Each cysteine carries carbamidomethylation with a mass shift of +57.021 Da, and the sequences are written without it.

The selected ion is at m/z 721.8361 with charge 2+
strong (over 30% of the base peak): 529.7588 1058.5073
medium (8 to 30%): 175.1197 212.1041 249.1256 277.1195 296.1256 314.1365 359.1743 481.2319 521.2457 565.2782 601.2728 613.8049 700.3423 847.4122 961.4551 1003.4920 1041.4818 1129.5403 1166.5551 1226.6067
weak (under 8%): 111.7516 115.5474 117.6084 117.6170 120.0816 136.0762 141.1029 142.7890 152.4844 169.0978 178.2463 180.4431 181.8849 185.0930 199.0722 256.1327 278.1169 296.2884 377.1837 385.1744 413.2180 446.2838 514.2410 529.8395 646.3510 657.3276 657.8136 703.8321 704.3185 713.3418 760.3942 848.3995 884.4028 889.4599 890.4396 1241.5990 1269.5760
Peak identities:
m/z 1058.51: y9
m/z 529.76: y9^2+
m/z 601.27: y5
m/z 700.34: y6
m/z 613.80: y11^2+
m/z 1129.54: y10
m/z 314.14: b3
m/z 847.41: y7
m/z 961.46: y8
m/z 175.12: y1
m/z 296.13: b3-18
m/z 359.17: y3-18
m/z 212.10: internal-PN
m/z 1226.61: y11
m/z 565.28: y10^2+
m/z 1041.48: y9-17
m/z 481.23: y8^2+
m/z 521.25: y9-17^2+
m/z 514.24: y4
m/z 199.07: b2-18
m/z 657.33: y12^2+
m/z 120.08: immonium F
m/z 169.10: internal-PA
m/z 185.09: internal-SP
m/z 141.10: internal-PA-28
m/z 256.13: internal-SPA
m/z 377.18: y3
m/z 385.17: b4
Top hit: (ac)-SSPAPNFVSHSDR
Confidence: 99%
Mods: acetylation on the N-terminus; Elemental formula: C61H91N19O22; Calculated monoisotopic mass: 1441.6586 Da; Precursor mass error: -0.7 ppm; Share of listed intensity explained: 76%; Bonds covered: 11 of 12; From protein: Beta'-coat protein (CELE_Y41C4A.32, A0A1D3PDA8); Position in protein: 2-14; Protein's organism: Caenorhabditis elegans; Precursor neutral mass: 1441.658 Da

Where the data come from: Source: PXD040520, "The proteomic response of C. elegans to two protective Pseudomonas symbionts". Species sampled: Caenorhabditis elegans. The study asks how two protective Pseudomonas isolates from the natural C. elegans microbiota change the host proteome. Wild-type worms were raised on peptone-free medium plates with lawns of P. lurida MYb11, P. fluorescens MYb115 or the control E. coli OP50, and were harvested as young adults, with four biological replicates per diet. Sample conditions: material: whole body; genotype: wild type; treatment: Pseudomonas lurida MYb11; time: 12 h post L4 (young adult); medium: peptone-free medium plates. Protein digestion was performed with trypsin. MS instrument: Orbitrap Fusion Lumos | fragmentation: HCD.